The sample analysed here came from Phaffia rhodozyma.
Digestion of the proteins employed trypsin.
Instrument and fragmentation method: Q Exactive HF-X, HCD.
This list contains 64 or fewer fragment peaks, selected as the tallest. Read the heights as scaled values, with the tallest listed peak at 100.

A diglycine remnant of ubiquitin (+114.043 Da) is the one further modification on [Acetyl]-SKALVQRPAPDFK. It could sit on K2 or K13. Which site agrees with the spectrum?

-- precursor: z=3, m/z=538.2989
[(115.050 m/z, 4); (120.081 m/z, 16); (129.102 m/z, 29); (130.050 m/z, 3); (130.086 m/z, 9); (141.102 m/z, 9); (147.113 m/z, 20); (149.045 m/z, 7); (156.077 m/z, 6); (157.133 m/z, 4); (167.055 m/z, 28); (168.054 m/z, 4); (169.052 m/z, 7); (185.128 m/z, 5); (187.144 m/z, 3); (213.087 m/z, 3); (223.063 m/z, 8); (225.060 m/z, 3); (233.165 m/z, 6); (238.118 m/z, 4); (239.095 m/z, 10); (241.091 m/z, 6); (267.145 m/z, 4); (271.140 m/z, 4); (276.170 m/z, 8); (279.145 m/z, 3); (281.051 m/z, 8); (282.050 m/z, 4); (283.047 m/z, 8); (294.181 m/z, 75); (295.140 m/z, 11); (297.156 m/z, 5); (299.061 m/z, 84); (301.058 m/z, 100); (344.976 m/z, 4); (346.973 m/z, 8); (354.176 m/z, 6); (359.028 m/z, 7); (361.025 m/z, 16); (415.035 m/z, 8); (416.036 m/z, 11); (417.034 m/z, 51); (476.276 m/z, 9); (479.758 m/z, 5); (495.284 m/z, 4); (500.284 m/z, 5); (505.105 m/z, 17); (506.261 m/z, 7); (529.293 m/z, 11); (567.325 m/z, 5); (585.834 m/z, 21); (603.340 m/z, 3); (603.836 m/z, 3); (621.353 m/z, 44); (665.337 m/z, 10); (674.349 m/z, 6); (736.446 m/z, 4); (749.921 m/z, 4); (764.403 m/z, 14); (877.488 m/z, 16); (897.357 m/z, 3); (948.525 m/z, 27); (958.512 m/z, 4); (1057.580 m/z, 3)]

With the modification on K2 there is a fit to y(2) at 294.181, y(10) 2+ at 585.834 and y(11) 2+ at 621.353; with it on K13 there is not. With the modification at K2, the peptide reads [Acetyl]-SK[GG]ALVQRPAPDFK.

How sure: near certain
Annotation: [(294.181, "y(2)"), (621.353, "y(11) 2+"), (129.102, "y(1)-H2O"), (585.834, "y(10) 2+"), (147.113, "y(1)"), (120.081, "Imm-F"), (529.293, "y(9) 2+"), (130.086, "y(1)-NH3"), (276.170, "y(2)-H2O"), (506.261, "y(4)"), (354.176, "b(2)-H2O"), (674.349, "y(6)"), (479.758, "y(8) 2+"), (495.284, "y(12) 3+"), (958.512, "y(8)"), (130.050, "b(1)"), (1057.580, "y(9)")]